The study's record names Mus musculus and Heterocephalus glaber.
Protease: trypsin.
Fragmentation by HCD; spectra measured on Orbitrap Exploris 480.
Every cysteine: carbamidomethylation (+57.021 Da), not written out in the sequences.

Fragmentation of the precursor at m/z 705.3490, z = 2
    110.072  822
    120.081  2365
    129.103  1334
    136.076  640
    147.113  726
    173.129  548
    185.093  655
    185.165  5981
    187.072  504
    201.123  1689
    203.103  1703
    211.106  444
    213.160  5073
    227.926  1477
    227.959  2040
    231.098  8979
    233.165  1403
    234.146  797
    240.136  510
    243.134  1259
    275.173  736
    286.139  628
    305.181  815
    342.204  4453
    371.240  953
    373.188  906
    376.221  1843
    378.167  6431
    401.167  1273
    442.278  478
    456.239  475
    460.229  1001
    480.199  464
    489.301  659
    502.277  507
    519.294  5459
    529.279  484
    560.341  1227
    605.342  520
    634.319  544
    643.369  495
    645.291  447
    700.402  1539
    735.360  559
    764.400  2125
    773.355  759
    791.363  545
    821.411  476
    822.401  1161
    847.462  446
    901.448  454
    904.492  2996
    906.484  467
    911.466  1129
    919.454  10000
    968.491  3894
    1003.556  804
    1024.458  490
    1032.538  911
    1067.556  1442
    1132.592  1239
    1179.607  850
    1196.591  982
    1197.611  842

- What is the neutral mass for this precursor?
  The neutral mass is 1408.683 Da, from (m/z − 1.00728) × 2.

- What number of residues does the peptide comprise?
  Peptide length = 12 residues.

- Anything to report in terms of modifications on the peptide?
  No reportable modification.

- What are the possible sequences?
  TEFIPSTDPFQK
Est. probability: 99%

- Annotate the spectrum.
  919.454	y8+
231.098	b2+
378.167	b3+
519.294	y4+
120.081	imm. F
203.103	a2+
129.103	y1-H2O+
401.167	int(PSTD)
822.401	y7+
460.229	y8++
1032.538	y9+
373.188	int(PFQ)
1179.607	y10+
275.173	y2+
147.113	y1+
185.093	int(PS)
286.139	int(PST)
634.319	y5+
901.448	y8-H2O+
645.291	int(PSTDPF)
Probably mixed in: VLEVGFGM[+15.9949]AIAASK/2 at m/z 704.88, with b2+ 213.160, y2+ 234.146, y3+ 305.181, b3+ 342.204, y4+ 376.221, y5+ 489.301, y6+ 560.341, y8+ 764.400, y9+ 911.466, y10+ 968.491, y11+ 1067.556